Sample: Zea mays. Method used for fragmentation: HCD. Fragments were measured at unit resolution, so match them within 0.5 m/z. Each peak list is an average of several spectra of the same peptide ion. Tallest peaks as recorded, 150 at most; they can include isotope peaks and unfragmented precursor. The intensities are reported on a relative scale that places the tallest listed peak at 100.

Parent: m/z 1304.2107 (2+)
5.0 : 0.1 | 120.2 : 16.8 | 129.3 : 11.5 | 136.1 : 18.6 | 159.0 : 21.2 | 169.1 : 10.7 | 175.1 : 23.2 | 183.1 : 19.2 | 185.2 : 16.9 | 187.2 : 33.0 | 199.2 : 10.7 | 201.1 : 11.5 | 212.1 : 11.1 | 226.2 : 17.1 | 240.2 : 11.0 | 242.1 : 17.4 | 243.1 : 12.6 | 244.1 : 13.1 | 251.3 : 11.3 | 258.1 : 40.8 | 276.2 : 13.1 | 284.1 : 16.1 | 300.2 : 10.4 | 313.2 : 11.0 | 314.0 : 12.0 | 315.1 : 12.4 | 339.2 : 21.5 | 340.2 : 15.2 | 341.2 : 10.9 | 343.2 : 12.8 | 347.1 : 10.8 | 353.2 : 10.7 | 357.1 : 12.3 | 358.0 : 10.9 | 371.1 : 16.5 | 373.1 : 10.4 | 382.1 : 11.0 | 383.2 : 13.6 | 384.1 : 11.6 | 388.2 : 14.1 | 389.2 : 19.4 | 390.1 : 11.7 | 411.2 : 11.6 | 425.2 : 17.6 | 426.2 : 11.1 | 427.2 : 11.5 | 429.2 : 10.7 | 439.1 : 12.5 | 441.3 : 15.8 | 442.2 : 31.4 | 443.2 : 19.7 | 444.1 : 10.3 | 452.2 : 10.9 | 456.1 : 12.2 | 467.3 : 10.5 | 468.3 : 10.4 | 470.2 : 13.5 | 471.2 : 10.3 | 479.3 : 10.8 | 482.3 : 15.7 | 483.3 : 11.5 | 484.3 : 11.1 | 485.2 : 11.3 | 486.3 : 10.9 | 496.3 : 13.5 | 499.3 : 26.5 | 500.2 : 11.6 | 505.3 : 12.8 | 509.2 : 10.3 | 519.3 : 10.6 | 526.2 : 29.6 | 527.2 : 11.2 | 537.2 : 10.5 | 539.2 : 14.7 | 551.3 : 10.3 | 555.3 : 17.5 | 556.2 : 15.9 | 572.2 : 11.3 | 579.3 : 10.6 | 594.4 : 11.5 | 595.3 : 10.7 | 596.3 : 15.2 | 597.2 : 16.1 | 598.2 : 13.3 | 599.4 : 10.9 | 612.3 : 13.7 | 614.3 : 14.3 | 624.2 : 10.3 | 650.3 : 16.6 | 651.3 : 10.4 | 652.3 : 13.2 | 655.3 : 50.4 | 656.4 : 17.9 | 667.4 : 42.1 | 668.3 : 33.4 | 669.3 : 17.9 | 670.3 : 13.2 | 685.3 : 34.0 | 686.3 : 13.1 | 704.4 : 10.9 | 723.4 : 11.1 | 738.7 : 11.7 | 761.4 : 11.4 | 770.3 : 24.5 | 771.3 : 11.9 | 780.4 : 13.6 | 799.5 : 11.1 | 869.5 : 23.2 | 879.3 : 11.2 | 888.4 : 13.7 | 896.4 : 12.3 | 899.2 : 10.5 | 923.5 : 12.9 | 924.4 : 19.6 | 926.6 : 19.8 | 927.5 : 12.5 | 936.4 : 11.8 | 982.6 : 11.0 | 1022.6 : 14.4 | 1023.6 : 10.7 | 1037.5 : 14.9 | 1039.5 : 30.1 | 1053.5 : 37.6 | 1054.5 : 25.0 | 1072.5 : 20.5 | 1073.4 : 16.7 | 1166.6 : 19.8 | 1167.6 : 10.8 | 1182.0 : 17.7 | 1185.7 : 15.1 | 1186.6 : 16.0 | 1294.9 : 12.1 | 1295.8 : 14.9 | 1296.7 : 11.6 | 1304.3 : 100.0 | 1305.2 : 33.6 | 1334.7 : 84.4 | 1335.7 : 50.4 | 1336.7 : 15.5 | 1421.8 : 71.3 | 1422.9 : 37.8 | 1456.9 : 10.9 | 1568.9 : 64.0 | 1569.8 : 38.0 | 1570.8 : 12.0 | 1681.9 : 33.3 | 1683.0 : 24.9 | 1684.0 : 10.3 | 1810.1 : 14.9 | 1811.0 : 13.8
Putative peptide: SVAIENALQLFSPALAIVDEHLTR
Certainty: confident, 99%
Elemental formula: C117H191N31O36
Theoretical neutral mass: 2606.4068 Da
Explained intensity: 44%
Cleavages seen: 19 of 23
Order taken from the database: S1-V2, I4-E5, L8-Q9, P13-A14
Peak identities: 120.2 Imm-F, 159.0 a2, 169.1 b2-H2O, 175.1 y1, 187.2 b2, 240.2 b3-H2O, 258.1 b3, 276.2 y2, 343.2 a4, 353.2 b4-H2O, 389.2 y3, 482.3 b5-H2O, 500.2 b5, 526.2 y4, 527.2 y4 M+1, 596.3 b6-H2O, 597.2 b6-NH3, 614.3 b6, 655.3 y5, 656.4 y5 M+1, 667.4 b7-H2O, 685.3 b7, 686.3 b7 M+1, 770.3 y6, 771.3 y6 M+1, 780.4 b8-H2O, 869.5 y7, 926.6 b9, 927.5 b9 M+1, 982.6 y8, 1022.6 b10-NH3, 1023.6 b10-NH3 M+1, 1039.5 b10, 1053.5 y9, 1054.5 y9 M+1, 1166.6 y10, 1167.6 y10 M+1, 1186.6 b11, 1334.7 y12, 1335.7 y12 M+1, 1421.8 y13, 1422.9 y13 M+1, 1568.9 y14, 1569.8 y14 M+1, 1681.9 y15, 1683.0 y15 M+1